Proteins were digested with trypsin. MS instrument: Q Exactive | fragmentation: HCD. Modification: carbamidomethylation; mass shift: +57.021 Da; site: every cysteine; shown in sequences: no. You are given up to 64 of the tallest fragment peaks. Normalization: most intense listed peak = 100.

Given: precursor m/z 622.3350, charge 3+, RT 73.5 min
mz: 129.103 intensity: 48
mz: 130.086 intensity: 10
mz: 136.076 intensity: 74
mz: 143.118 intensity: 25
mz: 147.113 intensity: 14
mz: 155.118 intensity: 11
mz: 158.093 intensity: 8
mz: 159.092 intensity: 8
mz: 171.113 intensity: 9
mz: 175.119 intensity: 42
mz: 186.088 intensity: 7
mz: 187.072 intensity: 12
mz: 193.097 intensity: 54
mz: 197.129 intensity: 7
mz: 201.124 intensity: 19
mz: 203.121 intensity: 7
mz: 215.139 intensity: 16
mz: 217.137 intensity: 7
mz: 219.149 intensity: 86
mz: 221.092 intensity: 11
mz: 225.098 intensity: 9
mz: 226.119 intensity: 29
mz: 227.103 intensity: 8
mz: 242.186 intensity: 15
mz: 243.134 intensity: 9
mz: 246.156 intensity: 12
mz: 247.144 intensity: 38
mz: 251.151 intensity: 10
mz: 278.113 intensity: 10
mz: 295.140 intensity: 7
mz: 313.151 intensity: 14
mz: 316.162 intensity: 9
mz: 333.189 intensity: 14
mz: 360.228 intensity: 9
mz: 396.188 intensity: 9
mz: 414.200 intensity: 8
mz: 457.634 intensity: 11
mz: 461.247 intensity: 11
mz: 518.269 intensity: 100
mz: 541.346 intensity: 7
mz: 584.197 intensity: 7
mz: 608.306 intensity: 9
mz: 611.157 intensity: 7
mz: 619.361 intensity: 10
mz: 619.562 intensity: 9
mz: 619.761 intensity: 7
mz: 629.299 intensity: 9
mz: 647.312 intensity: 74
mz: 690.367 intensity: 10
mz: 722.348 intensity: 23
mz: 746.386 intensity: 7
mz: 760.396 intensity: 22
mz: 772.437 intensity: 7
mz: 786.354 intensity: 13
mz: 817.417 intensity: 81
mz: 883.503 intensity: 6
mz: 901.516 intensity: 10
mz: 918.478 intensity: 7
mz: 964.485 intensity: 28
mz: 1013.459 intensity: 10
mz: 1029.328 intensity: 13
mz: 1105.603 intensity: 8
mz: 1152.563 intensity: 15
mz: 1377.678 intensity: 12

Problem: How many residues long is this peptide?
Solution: 17 amino acid residues.

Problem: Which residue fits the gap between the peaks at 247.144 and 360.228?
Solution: Taking the difference yields 113.084, in agreement with leucine or isoleucine (L/I), residue mass 113.084.

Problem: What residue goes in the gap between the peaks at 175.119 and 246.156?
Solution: The peaks are 71.037 apart, matching alanine (A) with residue mass 71.037.

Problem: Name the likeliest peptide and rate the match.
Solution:
1. FVIKPQSTFAIEGNSAR - almost certain

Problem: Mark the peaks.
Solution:
mz,ion
158.093,y1-NH3
175.119,y1
219.149,a2
246.156,y2
247.144,b2
295.140,PQS-H2O internal
313.151,PQS internal
316.162,y3-NH3
333.189,y3
360.228,b3
414.200,PQST internal
746.386,y7
817.417,y8
883.503,b8-H2O
901.516,b8
964.485,y9
1152.563,y11
1377.678,y13